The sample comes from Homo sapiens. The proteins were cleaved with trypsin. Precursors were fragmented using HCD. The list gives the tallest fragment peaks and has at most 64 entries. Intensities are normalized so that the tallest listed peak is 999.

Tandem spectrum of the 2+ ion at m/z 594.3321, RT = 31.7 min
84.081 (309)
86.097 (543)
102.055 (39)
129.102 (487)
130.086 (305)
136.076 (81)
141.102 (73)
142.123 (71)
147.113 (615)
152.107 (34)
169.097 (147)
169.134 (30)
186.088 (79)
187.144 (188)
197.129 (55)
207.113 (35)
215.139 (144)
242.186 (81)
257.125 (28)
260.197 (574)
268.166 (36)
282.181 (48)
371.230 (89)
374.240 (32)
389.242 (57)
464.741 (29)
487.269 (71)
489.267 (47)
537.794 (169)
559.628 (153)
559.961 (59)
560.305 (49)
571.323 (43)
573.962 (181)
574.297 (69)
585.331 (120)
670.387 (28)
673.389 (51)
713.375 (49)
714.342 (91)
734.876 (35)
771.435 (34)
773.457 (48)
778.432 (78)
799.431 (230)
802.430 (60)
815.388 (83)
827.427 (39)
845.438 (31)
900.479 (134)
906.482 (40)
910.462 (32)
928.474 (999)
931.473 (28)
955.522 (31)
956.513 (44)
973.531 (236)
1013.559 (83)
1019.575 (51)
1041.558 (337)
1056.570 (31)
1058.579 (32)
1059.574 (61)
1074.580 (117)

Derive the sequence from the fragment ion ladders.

Precursor record: m/z 594.3321 | charge 2+ | neutral mass 1186.650 Da.

y series, read from the C-terminus, starting from water plus a proton (19.018):
y1 147.113: +128.095 = K
y2 260.197: +113.084 = L/I
y3 389.242: +129.045 = E
y 773.457: +384.215 = unidentified residues
y 973.531: +200.074 = a gap, perhaps A + E
y 1074.580: +101.049 = T
MH+ - last y ion: 113.08 = L/I

In the b series, reading runs from the N-terminus and begins at a proton (1.007):
b2 215.139: +214.132 = a gap, perhaps L/I + T
b 571.323: +356.184 = unidentified residues
b 670.387: +99.064 = V
b 799.431: +129.044 = E
b 928.474: +129.043 = E
b 1041.558: +113.084 = L/I
The whole peptide (MH+ - H2O) lies 128.09 above the last b ion, matching K

Across the two ladders, b 571.323 to the complement of y 773.457: 156.12 = R

Partial sequence: LT<gap 200.074>RVEELK. I and L are not distinguished.

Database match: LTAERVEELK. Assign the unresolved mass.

200.074: AE, 200.080 by calculation
The whole peptide comes to 1186.656 Da, against 1186.650 measured.

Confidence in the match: 0.90
Assignments:
ion	m/z
b8	928.474
y1	147.113
y2	260.197
immonium L/I	86.097
y1-H2O	129.102
b9	1041.558
immonium K-NH3	84.081
y1-NH3	130.086
y8	973.531
b7	799.431
a2	187.144
y9^2	537.794
b2	215.139
a8	900.479
prec-H2O^2	585.331
y9	1074.580
y3-H2O	371.230
a9	1013.559
y2-H2O	242.186
y8^2	487.269
y3	389.242
b2-H2O	197.129
y6	773.457
y8-NH3	956.513
b5	571.323
immonium E	102.055
b3-H2O	268.166
a7	771.435
b8-H2O	910.462
y9-H2O	1056.570
y8-H2O	955.522
b8^2	464.741
b6	670.387